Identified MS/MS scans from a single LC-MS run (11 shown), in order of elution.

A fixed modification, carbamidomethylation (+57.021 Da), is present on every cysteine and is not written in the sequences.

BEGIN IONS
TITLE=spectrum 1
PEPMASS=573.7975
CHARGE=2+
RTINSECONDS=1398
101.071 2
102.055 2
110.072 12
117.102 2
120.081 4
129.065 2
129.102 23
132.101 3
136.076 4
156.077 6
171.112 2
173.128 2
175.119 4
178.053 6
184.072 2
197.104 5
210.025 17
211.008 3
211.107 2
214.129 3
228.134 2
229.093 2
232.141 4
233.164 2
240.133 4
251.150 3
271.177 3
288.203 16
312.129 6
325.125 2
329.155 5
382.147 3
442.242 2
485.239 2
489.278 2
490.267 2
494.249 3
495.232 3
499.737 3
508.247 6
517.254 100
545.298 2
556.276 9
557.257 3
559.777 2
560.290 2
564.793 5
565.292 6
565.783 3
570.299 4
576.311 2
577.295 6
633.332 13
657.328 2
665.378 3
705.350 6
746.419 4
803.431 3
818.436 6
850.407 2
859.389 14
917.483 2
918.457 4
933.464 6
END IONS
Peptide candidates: {"GRDLQSSDRL": 0.99}
Neutral mass: 1145.580 Da
Labelled peaks:
* 101.071 = Q immonium
* 132.101 = y1
* 197.104 = b2-17
* 214.129 = b2
* 271.177 = y2-17
* 288.203 = y2
* 312.129 = b3-17
* 329.155 = b3
* 442.242 = b4
* 490.267 = y4
* 499.737 = b9-17^2
* 508.247 = b9^2
* 564.793 = prec-18^2
* 565.292 = prec-17^2
* 570.299 = b5
* 577.295 = y5
* 657.328 = b6
* 705.350 = y6
* 818.436 = y7
* 859.389 = b8
* 933.464 = y8

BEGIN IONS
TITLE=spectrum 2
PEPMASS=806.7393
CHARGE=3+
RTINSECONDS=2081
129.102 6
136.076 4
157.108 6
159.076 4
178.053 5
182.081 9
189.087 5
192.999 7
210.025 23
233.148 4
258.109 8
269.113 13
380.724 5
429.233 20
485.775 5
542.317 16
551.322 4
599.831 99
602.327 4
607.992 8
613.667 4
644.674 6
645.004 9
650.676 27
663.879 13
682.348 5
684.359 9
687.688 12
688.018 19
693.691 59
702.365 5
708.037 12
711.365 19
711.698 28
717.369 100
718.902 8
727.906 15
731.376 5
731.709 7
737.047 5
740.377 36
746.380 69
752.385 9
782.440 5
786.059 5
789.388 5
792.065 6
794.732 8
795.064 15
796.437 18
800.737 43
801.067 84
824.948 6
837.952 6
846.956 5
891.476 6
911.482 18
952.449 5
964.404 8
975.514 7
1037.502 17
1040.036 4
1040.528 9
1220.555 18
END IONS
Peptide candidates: {"RTVATGRDIIDKQHTEQEASY": 0.99}
Neutral mass: 2417.196 Da
Labelled peaks:
* 136.076 = Y immonium
* 159.076 = int(TG)
* 182.081 = y1
* 258.109 = int(EQ)
* 269.113 = y2
* 429.233 = b8^2
* 485.775 = b9^2
* 542.317 = b10^2
* 599.831 = b11^2
* 663.879 = b12^2
* 718.902 = b13-18^2
* 727.906 = b13^2
* 796.437 = b14^2
* 800.737 = prec-18^3
* 801.067 = prec-17^3
* 837.952 = b15-18^2
* 846.956 = b15^2
* 911.482 = b16^2
* 964.404 = y8
* 975.514 = b17^2
* 1040.036 = b18^2
* 1220.555 = y10

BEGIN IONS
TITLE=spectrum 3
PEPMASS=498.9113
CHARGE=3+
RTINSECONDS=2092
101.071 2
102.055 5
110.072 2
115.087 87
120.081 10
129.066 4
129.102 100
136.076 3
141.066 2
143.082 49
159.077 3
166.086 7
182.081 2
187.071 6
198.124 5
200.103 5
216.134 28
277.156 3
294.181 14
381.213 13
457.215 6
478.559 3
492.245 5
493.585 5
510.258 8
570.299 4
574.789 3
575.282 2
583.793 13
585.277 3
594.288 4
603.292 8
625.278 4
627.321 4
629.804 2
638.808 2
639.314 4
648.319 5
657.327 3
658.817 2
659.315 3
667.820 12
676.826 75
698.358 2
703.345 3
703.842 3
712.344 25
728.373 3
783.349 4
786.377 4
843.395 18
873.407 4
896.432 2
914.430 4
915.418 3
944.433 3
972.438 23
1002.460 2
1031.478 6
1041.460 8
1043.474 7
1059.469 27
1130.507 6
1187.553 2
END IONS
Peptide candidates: {"AAGENRLGTDESKF": 0.99}
Neutral mass: 1493.712 Da
Labelled peaks:
* 101.071 = int(AG-28)
* 102.055 = E immonium
* 115.087 = a2
* 120.081 = F immonium
* 129.066 = int(AG)
* 141.066 = int(GT-18)
* 143.082 = b2
* 159.077 = int(GT)
* 166.086 = y1
* 187.071 = int(GE)
* 198.124 = int(SK-18)
* 200.103 = b3
* 216.134 = int(SK)
* 277.156 = y2-17
* 294.181 = y2
* 381.213 = y3
* 457.215 = int(GENR)
* 492.245 = y4-18
* 510.258 = y4
* 574.789 = y10-18^2
* 575.282 = y10-17^2
* 583.793 = y10^2
* 625.278 = y5
* 639.314 = y11-18^2
* 648.319 = y11^2
* 667.820 = y12-18^2
* 676.826 = y12^2
* 703.345 = y13-18^2
* 703.842 = y13-18^2 iso1
* 712.344 = y13^2
* 783.349 = y7
* 896.432 = y8

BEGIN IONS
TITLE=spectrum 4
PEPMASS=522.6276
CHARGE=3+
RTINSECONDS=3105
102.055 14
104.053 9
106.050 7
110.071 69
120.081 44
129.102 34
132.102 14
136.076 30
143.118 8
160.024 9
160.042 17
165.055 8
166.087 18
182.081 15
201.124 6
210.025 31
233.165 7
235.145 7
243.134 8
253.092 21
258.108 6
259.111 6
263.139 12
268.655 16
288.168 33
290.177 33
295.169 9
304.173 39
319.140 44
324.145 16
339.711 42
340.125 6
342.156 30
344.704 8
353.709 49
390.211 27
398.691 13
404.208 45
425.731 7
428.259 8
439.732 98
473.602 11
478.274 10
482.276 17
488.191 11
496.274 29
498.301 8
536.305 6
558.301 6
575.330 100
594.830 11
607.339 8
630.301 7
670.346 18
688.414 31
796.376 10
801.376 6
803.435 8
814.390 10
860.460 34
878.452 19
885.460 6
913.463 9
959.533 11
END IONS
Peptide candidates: {"GRKGHAVGDIPGVRF": 0.99}
Neutral mass: 1564.861 Da
Labelled peaks:
* 110.071 = H immonium
* 120.081 = F immonium
* 166.087 = y1
* 268.655 = b5^2
* 288.168 = y5^2
* 295.169 = b6-18^2
* 304.173 = b6^2
* 344.704 = b7-18^2
* 353.709 = b7^2
* 439.732 = b9^2
* 478.274 = y4
* 496.274 = b10^2
* 536.305 = b5
* 558.301 = y5-17
* 575.330 = y5
* 607.339 = b6
* 688.414 = y6
* 803.435 = y7
* 860.460 = y8
* 878.452 = b9
* 959.533 = y9

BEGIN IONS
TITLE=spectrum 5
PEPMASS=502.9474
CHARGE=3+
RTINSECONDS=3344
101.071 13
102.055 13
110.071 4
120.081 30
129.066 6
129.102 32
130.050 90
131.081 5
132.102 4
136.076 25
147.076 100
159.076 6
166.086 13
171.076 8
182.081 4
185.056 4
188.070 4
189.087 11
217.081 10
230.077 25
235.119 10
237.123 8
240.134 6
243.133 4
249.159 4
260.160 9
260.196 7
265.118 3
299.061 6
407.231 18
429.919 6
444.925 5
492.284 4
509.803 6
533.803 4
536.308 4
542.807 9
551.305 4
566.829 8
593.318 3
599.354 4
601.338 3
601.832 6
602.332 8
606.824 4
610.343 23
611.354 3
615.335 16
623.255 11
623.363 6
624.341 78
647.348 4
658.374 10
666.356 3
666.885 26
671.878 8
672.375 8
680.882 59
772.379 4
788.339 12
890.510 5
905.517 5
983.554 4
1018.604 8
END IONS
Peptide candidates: {"DNIKRKLDTYLQ": 0.90}
Neutral mass: 1505.820 Da
Labelled peaks:
* 101.071 = Q immonium
* 129.066 = y1-18
* 130.050 = y1-17
* 136.076 = Y immonium
* 147.076 = y1
* 189.087 = int(DT-28)
* 217.081 = int(DT)
* 230.077 = b2
* 237.123 = int(TY-28)
* 243.133 = y2-17
* 260.160 = y2
* 265.118 = int(TY)
* 492.284 = b8^2
* 533.803 = b9-18^2
* 542.807 = b9^2
* 615.335 = b10-18^2
* 624.341 = b10^2
* 671.878 = b11-18^2
* 672.375 = b11-17^2
* 680.882 = b11^2
* 983.554 = b8

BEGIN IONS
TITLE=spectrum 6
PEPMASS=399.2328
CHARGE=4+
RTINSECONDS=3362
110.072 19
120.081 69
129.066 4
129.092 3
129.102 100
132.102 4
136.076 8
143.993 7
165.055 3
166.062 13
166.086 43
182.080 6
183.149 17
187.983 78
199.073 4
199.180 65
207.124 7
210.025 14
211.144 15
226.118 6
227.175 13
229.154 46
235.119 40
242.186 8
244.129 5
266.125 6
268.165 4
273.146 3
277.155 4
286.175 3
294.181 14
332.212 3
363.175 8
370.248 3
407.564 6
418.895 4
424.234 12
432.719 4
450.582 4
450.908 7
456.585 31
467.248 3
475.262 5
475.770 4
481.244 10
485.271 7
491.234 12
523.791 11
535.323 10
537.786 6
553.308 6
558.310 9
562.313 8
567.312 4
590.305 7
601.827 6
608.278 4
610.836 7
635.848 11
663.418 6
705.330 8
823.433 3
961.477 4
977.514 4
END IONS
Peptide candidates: {"ILPHQQVDKGAIKF": 0.99}
Neutral mass: 1592.902 Da
Labelled peaks:
* 110.072 = H immonium
* 120.081 = F immonium
* 166.086 = y1
* 199.180 = a2
* 227.175 = b2
* 268.165 = y5^2
* 277.155 = y2-17
* 294.181 = y2
* 332.212 = y6^2
* 363.175 = int(PHQ)
* 424.234 = y11^3
* 456.585 = y12^3
* 491.234 = int(PHQQ)
* 535.323 = y5
* 558.310 = y10-18^2
* 590.305 = int(PHQQV)
* 635.848 = y11^2
* 663.418 = y6
* 705.330 = int(PHQQVD)

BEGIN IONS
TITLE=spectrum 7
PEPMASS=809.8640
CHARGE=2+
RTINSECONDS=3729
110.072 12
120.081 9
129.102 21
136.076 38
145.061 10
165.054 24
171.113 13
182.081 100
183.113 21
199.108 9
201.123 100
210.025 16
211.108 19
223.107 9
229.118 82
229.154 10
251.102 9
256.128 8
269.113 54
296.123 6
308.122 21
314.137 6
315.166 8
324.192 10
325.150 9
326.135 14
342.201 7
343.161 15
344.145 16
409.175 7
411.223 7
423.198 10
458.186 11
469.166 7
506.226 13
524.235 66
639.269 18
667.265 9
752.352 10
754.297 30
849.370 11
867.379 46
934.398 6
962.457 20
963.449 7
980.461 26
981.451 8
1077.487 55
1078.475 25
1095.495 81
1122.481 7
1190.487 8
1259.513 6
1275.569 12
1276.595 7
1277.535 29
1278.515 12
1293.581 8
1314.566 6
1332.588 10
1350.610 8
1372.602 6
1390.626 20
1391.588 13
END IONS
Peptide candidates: {"EVISDEHGIDPTGSY": 0.99}
Neutral mass: 1617.713 Da
Labelled peaks:
* 110.072 = H immonium
* 136.076 = Y immonium
* 145.061 = int(GS)
* 171.113 = int(GI)
* 182.081 = y1
* 199.108 = int(PT)
* 201.123 = a2
* 211.108 = b2-18
* 229.118 = b2
* 251.102 = y2-18
* 256.128 = int(PTG)
* 269.113 = y2
* 296.123 = int(DPT-18)
* 308.122 = y3-18
* 314.137 = int(DPT)
* 324.192 = b3-18
* 326.135 = y3
* 342.201 = b3
* 343.161 = int(PTGS)
* 409.175 = y4-18
* 411.223 = b4-18
* 423.198 = int(HGID)
* 469.166 = int(SDEH)
* 506.226 = y5-18
* 524.235 = y5
* 639.269 = y6
* 752.352 = y7
* 849.370 = b8-18
* 867.379 = b8
* 962.457 = b9-18
* 980.461 = b9
* 1077.487 = b10-18
* 1095.495 = b10
* 1190.487 = y11
* 1259.513 = y12-18
* 1275.569 = b12-18
* 1277.535 = y12
* 1293.581 = b12
* 1332.588 = b13-18
* 1350.610 = b13
* 1372.602 = y13-18
* 1390.626 = y13

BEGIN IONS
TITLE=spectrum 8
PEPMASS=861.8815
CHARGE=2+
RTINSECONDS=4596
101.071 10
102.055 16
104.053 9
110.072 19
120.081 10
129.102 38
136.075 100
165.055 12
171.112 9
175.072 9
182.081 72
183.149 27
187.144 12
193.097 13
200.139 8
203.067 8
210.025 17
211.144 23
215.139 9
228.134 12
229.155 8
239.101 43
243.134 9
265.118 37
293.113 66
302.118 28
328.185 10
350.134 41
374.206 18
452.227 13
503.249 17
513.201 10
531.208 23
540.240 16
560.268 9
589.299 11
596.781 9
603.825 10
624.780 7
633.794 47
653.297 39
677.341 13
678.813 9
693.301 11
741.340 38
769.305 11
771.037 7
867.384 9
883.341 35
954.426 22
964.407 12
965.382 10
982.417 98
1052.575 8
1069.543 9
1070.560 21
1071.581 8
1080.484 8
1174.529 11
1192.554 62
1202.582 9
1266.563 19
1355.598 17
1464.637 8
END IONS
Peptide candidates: {"DSGDGVTHNVPIYEGY": 0.99}
Neutral mass: 1721.748 Da
Labelled peaks:
* 102.055 = E immonium
* 110.072 = H immonium
* 136.075 = Y immonium
* 175.072 = a2
* 182.081 = y1
* 183.149 = int(PI-28)
* 203.067 = b2
* 211.144 = int(PI)
* 239.101 = y2
* 265.118 = int(YE-28)
* 293.113 = int(YE)
* 350.134 = y3-18
* 374.206 = int(PIY)
* 452.227 = int(VTHN)
* 503.249 = int(PIYE)
* 513.201 = b6-18
* 531.208 = b6
* 540.240 = b11^2
* 560.268 = int(PIYEG)
* 596.781 = b12^2
* 741.340 = y6
* 769.305 = b8
* 883.341 = b9
* 954.426 = a10
* 964.407 = b10-18
* 965.382 = b10-17
* 982.417 = b10
* 1174.529 = b12-18
* 1192.554 = b12
* 1355.598 = b13

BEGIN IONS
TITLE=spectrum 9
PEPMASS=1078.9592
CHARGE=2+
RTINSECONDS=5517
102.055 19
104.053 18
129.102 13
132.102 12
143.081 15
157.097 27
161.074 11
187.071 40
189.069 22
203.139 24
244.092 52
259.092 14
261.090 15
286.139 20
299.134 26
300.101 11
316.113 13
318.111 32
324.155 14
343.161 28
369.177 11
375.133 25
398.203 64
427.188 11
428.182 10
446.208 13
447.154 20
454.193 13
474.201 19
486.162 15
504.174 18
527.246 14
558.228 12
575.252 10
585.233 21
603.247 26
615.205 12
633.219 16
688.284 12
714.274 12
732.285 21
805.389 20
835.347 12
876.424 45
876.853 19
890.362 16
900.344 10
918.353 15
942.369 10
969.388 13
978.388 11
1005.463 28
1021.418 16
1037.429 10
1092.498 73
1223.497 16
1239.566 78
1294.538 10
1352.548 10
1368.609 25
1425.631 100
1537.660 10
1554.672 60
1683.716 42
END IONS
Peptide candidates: {"VGEGMEEGEFSEAREDMAAL": 0.99}
Neutral mass: 2155.904 Da
Labelled peaks:
* 102.055 = E immonium
* 104.053 = M immonium
* 129.102 = a2
* 132.102 = y1
* 143.081 = int(AA)
* 157.097 = b2
* 161.074 = int(GM-28)
* 187.071 = int(GE)
* 189.069 = int(GM)
* 203.139 = y2
* 244.092 = int(GEG)
* 259.092 = int(EE)
* 261.090 = int(ME)
* 286.139 = b3
* 300.101 = int(EGM-18)
* 316.113 = int(EEG)
* 318.111 = int(EGM)
* 343.161 = b4
* 375.133 = int(GEGM)
* 446.208 = a5
* 447.154 = int(EGME)
* 474.201 = b5
* 575.252 = a6
* 585.233 = b6-18
* 603.247 = b6
* 714.274 = b7-18
* 732.285 = b7
* 805.389 = y7
* 876.424 = y8
* 876.853 = b16^2
* 900.344 = b9-18
* 918.353 = b9
* 942.369 = b17^2
* 969.388 = b18-17^2
* 1005.463 = y9
* 1092.498 = y10
* 1239.566 = y11
* 1368.609 = y12
* 1425.631 = y13
* 1554.672 = y14
* 1683.716 = y15

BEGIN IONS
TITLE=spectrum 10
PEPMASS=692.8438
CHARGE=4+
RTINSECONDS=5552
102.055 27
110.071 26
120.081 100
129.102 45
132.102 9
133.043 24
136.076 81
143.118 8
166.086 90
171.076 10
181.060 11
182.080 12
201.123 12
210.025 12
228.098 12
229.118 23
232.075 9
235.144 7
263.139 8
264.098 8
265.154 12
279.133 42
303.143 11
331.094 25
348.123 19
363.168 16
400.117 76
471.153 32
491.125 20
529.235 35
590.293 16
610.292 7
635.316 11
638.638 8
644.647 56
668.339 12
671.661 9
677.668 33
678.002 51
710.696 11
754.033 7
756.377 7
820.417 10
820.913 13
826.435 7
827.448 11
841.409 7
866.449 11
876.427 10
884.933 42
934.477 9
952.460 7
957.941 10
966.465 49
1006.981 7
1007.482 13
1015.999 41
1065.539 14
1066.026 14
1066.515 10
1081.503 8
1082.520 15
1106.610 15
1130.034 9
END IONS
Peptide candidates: {"QERDPSKIKWGDAGAEYVVESTGVF": 0.90}
Neutral mass: 2767.346 Da
Labelled peaks:
* 102.055 = E immonium
* 120.081 = F immonium
* 136.076 = Y immonium
* 166.086 = y1
* 201.123 = int(VE-28)
* 229.118 = int(VE)
* 235.144 = int(YV-28)
* 263.139 = int(YV)
* 265.154 = y2
* 529.235 = b4
* 590.293 = b16^3
* 644.647 = b17^3
* 677.668 = b18^3
* 678.002 = b18^3 iso1
* 710.696 = b19^3
* 756.377 = b13^2
* 820.417 = b15^2
* 820.913 = b15^2 iso1
* 841.409 = b7
* 876.427 = b16-17^2
* 884.933 = b16^2
* 957.941 = b17-17^2
* 966.465 = b17^2
* 1006.981 = b18-18^2
* 1007.482 = b18-17^2
* 1015.999 = b18^2
* 1065.539 = b19^2

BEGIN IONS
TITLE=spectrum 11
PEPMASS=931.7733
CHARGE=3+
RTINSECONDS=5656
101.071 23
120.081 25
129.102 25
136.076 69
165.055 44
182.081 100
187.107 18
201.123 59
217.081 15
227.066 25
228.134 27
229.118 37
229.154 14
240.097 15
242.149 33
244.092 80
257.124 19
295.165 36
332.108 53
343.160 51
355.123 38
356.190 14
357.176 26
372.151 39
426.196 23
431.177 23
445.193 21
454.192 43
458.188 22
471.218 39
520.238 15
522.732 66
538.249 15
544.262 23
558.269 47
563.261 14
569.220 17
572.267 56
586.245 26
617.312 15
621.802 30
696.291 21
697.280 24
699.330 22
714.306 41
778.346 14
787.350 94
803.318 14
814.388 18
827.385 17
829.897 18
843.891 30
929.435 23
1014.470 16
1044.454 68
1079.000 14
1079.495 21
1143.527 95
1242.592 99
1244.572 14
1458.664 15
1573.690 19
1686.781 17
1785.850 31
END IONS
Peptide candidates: {"LQGTREEDDVVSEDLVQQDVQDLY": 0.99}
Neutral mass: 2792.298 Da
Labelled peaks:
* 101.071 = Q immonium
* 136.076 = Y immonium
* 182.081 = y1
* 187.107 = int(VS)
* 201.123 = int(DL-28)
* 217.081 = int(SE)
* 228.134 = int(VQ)
* 229.118 = int(DL)
* 242.149 = b2
* 244.092 = int(QD)
* 257.124 = int(QQ)
* 295.165 = y2
* 332.108 = int(SED)
* 343.160 = int(QDV)
* 356.190 = int(VQQ)
* 357.176 = int(QDL)
* 372.151 = int(QQD)
* 431.177 = int(VSED)
* 445.193 = int(SEDL)
* 458.188 = int(DVQD)
* 471.218 = int(VQQD)
* 520.238 = y4-18
* 522.732 = b9^2
* 538.249 = y4
* 563.261 = b10-18^2
* 572.267 = b10^2
* 621.802 = b11^2
* 778.346 = b14-18^2
* 787.350 = b14^2
* 843.891 = b15^2
* 929.435 = b8
* 1044.454 = b9
* 1079.000 = b19^2
* 1079.495 = b19^2 iso1
* 1143.527 = b10
* 1242.592 = b11
* 1458.664 = b13
* 1573.690 = b14
* 1686.781 = b15
* 1785.850 = b16

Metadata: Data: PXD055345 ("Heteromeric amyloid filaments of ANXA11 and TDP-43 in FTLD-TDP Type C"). The material is from Homo sapiens. Recorded for this sample: material: prefrontal cortex, sarkosyl-insoluble filament extract; clinical group: FTLD-TDP type C; extract: sarkosyl-insoluble, chymotrypsin digest; fraction: 1. Protein cleavage by chymotrypsin. Mass spectrometer: Q Exactive Plus. Fragmentation method: HCD.